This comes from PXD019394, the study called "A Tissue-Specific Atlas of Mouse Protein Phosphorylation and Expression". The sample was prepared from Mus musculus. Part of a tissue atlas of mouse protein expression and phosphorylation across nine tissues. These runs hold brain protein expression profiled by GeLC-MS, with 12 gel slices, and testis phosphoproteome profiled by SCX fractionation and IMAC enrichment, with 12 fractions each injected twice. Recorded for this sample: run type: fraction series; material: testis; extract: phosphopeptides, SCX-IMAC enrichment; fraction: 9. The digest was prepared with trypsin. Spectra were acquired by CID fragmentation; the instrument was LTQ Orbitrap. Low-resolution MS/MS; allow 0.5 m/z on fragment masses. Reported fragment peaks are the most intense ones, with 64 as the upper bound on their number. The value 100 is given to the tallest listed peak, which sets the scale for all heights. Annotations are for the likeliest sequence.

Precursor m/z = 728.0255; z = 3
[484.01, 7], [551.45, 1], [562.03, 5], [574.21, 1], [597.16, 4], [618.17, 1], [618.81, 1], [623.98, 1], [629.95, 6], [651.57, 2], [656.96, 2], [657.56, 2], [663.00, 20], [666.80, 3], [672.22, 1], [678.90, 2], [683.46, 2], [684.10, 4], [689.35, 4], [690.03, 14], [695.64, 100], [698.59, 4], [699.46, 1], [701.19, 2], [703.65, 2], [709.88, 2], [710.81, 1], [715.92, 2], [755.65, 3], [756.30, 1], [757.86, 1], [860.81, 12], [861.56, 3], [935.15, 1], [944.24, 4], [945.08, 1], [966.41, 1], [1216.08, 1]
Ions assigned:
- y6, 683.46
- y9^2 +PSV, 484.01
- y10^2 +R, 562.03
- y12^2 +C[+57.0215]I, 698.59
- y13^2 +N, 755.65
- y15^2 +PI, 860.81
- y16^2 +S[+79.9663], 944.24
- y16^3, 629.95
- y16-H3PO4^3, 597.16
- precursor-H3PO4^3, 695.64
First choice: S[+79.9663]QS[+79.9663]PINC[+57.0215]IRPSVLGPLKR, probability 0.99
Modified residues: phosphorylation on S1, phosphorylation on S3 and carbamidomethylation on C7
Chemical formula: C87H154N28O31P2S
Mass error: +0.7 ppm
Backbone bonds with an ion: 7 of 17
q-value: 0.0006
Source protein: P2R1A-PPP2R2A-interacting phosphatase regulator 1 (Pabir1, Q9DB52)
Protein positions: 184-201
Organism: Mus musculus
Neutral mass: 2181.055 Da